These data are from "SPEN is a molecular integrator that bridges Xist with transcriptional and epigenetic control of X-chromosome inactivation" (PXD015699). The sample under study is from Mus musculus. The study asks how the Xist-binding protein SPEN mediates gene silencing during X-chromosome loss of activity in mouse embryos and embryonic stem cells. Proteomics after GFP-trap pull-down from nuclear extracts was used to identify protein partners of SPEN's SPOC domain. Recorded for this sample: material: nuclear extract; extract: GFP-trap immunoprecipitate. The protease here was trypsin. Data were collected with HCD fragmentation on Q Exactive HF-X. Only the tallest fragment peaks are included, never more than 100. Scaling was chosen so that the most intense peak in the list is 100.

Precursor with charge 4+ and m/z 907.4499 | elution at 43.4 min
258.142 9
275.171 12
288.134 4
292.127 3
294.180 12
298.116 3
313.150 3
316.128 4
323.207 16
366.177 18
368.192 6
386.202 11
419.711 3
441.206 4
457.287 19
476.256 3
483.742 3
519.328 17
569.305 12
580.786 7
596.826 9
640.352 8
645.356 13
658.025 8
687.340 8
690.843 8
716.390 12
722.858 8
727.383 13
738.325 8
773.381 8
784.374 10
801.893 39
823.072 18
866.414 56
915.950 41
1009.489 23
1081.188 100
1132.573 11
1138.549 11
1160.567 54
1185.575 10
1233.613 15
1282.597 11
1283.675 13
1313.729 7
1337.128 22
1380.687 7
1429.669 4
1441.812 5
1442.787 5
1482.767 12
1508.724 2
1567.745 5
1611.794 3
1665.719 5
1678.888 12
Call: GSLQPQSGAKPTQASATWVEGTASTRPPSSSTGPGSR (0.90)
Molecular formula: C151H244N48O56 | Share of listed intensity explained: 44% | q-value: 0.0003 | Precursor neutral mass: 3625.770 Da
Peak identities: 687.340: y14^2+ | 722.858: y15^2+ | 773.381: y16^2+ | 801.893: y17^2+ | 866.414: y18^2+ | 915.950: y19^2+ | 1138.549: y23^2+ | 1337.128: y27^2+ | 1508.724: y31^2+ | 1081.188: y33^3+ | 258.142: b3 | 386.202: b4 | 368.192: b4-H2O | 288.134: TW internal | 313.150: PQS internal | 441.206: QPQS internal | 569.305: PQSGAK internal